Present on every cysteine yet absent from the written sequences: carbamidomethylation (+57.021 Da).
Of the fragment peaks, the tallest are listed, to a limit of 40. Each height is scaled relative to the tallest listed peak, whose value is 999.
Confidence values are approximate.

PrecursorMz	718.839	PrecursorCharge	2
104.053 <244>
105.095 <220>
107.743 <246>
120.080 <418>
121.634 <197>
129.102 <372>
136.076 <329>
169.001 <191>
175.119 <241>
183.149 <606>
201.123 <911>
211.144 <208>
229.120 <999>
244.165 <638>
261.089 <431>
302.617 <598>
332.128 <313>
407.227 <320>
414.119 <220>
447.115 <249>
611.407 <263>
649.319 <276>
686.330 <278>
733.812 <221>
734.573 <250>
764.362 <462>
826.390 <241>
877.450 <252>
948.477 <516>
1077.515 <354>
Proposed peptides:
  DLMEAIDNGAYPK	confident, 99%
Modified residues: none
Elemental formula: C62H97N15O22S
Calculated mass: 1435.6653 Da
Explained intensity: 58%
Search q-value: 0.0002
Organism: Aspergillus brasiliensis
Neutral mass: 1435.663 Da
Residues the ladder does not order: D1-L2, N8-A10, P12-K13
Interpreted peaks:
y(2) +PK	244.165
y(3) +Y	407.227
y(6) +NGA	649.319
y(7) +D	764.362
y(8) +I	877.450
y(9) +A	948.477
y(10) +E	1077.515
b(2) +DL	229.120
y(1)-H2O	129.102
a(2)	201.123
internal ME	261.089
internal MEA	332.128
immonium M	104.053
immonium Y	136.076

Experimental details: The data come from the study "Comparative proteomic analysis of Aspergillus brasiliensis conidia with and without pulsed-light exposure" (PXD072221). Material from Aspergillus brasiliensis CBS 101740 was analysed. Recorded for this sample: strain: CBS 101740; material: conidia; treatment: pulsed light; dose: 1.24 J/cm2. Proteolytic enzyme: trypsin. The mass spectrometer was Q Exactive HF.